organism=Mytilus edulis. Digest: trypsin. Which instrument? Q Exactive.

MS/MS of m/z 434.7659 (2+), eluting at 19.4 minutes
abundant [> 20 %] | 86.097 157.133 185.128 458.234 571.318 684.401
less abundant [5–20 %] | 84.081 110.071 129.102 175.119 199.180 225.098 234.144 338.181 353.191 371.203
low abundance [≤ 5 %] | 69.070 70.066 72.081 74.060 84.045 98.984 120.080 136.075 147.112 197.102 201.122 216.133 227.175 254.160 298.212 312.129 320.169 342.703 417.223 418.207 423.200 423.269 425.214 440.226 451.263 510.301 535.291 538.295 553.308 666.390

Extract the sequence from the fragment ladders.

The precursor's neutral mass is 867.517 Da, given m/z 434.7659 and charge 2+.

The y series goes from the C-terminus, and its starting value is water plus a proton (19.018):
y1 147.112: +128.094 = K
y2 234.144: +87.032 = S
y3 371.203: +137.059 = H
y4 458.234: +87.031 = S
y5 571.318: +113.084 = L/I
y6 684.401: +113.083 = L/I
Subtracting the last y ion from MH+: 184.12 = a gap, perhaps A + L/I

Take a proton (1.007) as the start and read the b series from the N-terminus:
b2 185.128: +184.121 = a gap, perhaps A + L/I
b3 298.212: +113.084 = L/I

Partial sequence: [184.121]LLSHSK. Read L as L or I.

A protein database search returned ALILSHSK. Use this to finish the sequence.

184.121 = AL (calculated 184.121)
The whole peptide comes to 867.518 Da, against 867.517 measured.

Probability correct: 0.99
Peaks accounted for:
imm. K-NH3: 84.08
imm. L/I: 86.10
imm. H: 110.07
y1-H2O: 129.10
y1: 147.11
a2: 157.13
b2: 185.13
internal SH-CO: 197.10
internal LI-CO: 199.18
internal LS: 201.12
y2-H2O: 216.13
internal SH: 225.10
internal LI: 227.18
y2: 234.14
b3: 298.21
internal SHS: 312.13
internal LSH-H2O: 320.17
internal LSH: 338.18
y6 2+: 342.70
y3-H2O: 353.19
y3: 371.20
internal LSHS: 425.21
y4-H2O: 440.23
internal ILSH: 451.26
y4: 458.23
y5-H2O: 553.31
y5: 571.32
y6-H2O: 666.39
y6: 684.40